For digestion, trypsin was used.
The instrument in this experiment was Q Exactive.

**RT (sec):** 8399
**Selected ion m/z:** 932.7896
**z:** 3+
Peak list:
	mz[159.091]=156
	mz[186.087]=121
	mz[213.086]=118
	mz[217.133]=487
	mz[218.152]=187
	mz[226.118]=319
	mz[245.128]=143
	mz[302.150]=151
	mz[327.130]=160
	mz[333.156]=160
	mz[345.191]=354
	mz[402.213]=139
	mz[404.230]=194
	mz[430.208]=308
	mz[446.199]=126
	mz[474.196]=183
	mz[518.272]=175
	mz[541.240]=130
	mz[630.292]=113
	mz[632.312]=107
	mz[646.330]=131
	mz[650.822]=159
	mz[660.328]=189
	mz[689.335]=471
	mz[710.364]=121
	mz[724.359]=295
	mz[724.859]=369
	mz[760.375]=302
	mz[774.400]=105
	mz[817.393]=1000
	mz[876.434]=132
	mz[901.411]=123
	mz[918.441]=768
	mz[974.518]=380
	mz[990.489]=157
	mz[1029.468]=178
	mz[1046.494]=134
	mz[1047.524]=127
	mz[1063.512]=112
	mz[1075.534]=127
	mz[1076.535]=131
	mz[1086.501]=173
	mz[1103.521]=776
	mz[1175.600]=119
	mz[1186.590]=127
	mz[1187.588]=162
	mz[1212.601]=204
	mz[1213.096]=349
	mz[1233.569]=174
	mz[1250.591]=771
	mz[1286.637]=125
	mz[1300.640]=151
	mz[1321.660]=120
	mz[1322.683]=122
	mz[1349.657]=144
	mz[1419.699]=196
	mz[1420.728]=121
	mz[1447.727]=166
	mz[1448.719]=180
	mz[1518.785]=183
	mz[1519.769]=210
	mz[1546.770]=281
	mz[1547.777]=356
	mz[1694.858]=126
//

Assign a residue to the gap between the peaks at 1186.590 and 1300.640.
Gap of 114.050 observed, consistent with residue mass 114.043 for asparagine (N).

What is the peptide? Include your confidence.
AGPFGQLFRPDNFIFGQSGAGNNWAK 99%

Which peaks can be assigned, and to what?
159.091: W immonium, 186.087: internal GAG, 218.152: y2, 226.118: b3, 302.150: internal GPF, 327.130: internal PDN, 333.156: internal FGQ, 402.213: a5, 404.230: y3, 430.208: b5, 474.196: internal PDNF, 518.272: y4, 541.240: b6-NH3, 632.312: y5, 650.822: b12++, 689.335: y6, 724.359: b13++, 724.859: b13++ 13C, 760.375: y7, 817.393: y8, 974.518: b9, 990.489: b18++, 1063.512: y19++, 1186.590: b11, 1187.588: b11 13C, 1212.601: y22++, 1213.096: y22++ 13C, 1300.640: b12, 1349.657: y13

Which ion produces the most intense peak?
The identity of the m/z 817.393 peak is y8: the last 8 residues (GAGNNWAK), charge 1+.

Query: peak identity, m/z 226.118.
Ion b3 is the peak at m/z 226.118: the first 3 residues (AGP), charge 1+.

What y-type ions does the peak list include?
y2, y3, y4, y5, y6, y7, y8, y13, y19 and y22.

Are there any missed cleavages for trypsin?
No, none.